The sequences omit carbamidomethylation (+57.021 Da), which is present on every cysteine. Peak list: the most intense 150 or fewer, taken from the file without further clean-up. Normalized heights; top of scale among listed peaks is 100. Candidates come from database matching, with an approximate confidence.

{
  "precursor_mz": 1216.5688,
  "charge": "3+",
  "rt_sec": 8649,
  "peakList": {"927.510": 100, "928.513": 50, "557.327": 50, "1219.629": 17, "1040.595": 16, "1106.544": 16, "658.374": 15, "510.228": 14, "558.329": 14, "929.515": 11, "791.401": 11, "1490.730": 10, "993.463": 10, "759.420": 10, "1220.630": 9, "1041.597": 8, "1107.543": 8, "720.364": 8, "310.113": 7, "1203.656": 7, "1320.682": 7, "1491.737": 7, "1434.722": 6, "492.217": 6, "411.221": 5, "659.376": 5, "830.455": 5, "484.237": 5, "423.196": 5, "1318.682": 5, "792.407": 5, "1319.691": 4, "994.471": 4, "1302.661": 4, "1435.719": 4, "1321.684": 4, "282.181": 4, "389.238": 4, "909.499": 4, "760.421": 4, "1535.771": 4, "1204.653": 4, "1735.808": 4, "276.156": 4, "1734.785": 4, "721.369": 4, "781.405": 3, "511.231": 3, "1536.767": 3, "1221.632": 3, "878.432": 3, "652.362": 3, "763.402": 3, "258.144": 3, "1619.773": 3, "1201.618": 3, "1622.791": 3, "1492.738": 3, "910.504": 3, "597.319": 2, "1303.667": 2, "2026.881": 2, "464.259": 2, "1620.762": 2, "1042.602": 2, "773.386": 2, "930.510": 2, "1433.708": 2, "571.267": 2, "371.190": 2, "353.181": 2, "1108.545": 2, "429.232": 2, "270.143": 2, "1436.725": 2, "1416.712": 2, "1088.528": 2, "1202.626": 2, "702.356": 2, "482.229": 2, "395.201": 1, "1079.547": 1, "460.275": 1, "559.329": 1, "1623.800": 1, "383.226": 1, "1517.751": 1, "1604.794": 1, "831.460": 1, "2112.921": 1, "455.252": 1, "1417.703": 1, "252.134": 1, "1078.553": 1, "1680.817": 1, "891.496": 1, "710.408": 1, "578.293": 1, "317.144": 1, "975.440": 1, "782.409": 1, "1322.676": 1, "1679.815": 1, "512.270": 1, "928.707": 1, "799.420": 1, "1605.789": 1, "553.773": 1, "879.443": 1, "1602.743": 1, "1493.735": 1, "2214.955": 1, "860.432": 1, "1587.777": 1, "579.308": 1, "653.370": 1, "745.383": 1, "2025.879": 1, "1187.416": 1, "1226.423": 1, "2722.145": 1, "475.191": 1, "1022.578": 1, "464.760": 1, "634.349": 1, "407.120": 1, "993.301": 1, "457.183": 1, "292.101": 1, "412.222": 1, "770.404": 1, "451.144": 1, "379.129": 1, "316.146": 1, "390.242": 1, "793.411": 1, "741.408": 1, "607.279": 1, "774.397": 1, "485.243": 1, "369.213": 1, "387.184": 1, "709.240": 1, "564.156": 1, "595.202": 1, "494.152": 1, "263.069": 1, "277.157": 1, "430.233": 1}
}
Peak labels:
276.156,y2 +EK
389.238,y3 +L
460.275,y4 +A
557.327,y5 +P
658.374,y6 +T
759.420,y7 +T
830.455,y8 +A
927.510,y9 +P
464.259,y9²⁺
1040.595,y10 +L
1203.656,y11 +Y
1318.682,y12 +D
1433.708,y13 +D
1490.730,y14 +G
1619.773,y15 +E
1734.785,y16 +D
2025.879,y19 +GSM(ox)
2112.921,y20 +S
310.113,b3 +GHD
423.196,b4 +L
510.228,b5 +S
607.279,b6 +P
720.364,b7 +L
791.401,b8 +A
878.432,b9 +S
993.463,b10 +D
1106.544,b11 +I
553.773,b11²⁺
1219.629,b12 +L
1320.682,b13 +T
1434.722,b14 +N
1535.771,b15 +T
1622.791,b16 +S
1679.815,b17 +G
2214.955,b22
258.144,y2-H2O
741.408,y7-H2O
909.499,y9-H2O
455.252,y9-H2O²⁺
1022.578,y10-H2O
1602.743,y15-NH3
292.101,b3-H2O
492.217,b5-H2O
702.356,b7-H2O
773.386,b8-H2O
975.440,b10-H2O
1088.528,b11-H2O
1201.618,b12-H2O
1302.661,b13-H2O
1416.712,b14-H2O
1517.751,b15-H2O
1604.794,b16-H2O
395.201,a4
763.402,a8
1078.553,a11
252.134,PAT-H2O internal
263.069,M(ox)D internal
270.143,PAT internal
282.181,PLA internal
316.146,DLS internal
317.144,TNT internal
369.213,SPLA internal
371.190,PATT internal
379.129,SGSM(ox) internal
383.226,LPAT internal
387.184,LASD internal
407.120,GSM(ox)D internal
411.221,PALE internal
429.232,SDIL internal
451.144,GDDY internal
484.237,PLASD internal
597.319,PLASDI internal
277.157,y2 13C
390.242,y3 13C
412.222,PALE internal 13C
430.233,SDIL internal 13C
464.760,y9²⁺ 13C
485.243,PLASD internal 13C
511.231,b5 13C
558.329,y5 13C
559.329,y5 13C2
659.376,y6 13C
721.369,b7 13C
760.421,y7 13C
792.407,b8 13C
793.411,b8 13C2
831.460,y8 13C
879.443,b9 13C
910.504,y9-H2O 13C
928.513,y9 13C
929.515,y9 13C2
930.510,y9 13C3
994.471,b10 13C
1041.597,y10 13C
1042.602,y10 13C2
1079.547,a11 13C
1107.543,b11 13C
1108.545,b11 13C2
1202.626,b12-H2O 13C
1204.653,y11 13C
1220.630,b12 13C
1221.632,b12 13C2
1303.667,b13-H2O 13C
1319.691,y12 13C
1321.684,b13 13C
1417.703,b14-H2O 13C
1435.719,b14 13C
1436.725,b14 13C2
1491.737,y14 13C
1492.738,y14 13C2
1493.735,y14 13C3
1536.767,b15 13C
1605.789,b16-H2O 13C
1623.800,b16 13C
1680.817,b17 13C
Matches:
#1 GHDLSPLASDILTNTSGSM(ox)DEGDDYLPATTPALEK (confidence 99%)
Modifications: oxidation on M19
Molecular formula: C154H243N39O61S
Calculated monoisotopic mass: 3646.6832 Da
Share of listed intensity explained: 94%
Cleavages seen: 30 of 34
Neutral mass: 3646.685 Da

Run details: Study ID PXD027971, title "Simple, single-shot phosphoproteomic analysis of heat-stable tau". The study's record names Macaca mulatta and Rattus norvegicus. Enzyme used for proteolysis: trypsin. The mass spectrometer was Q Exactive.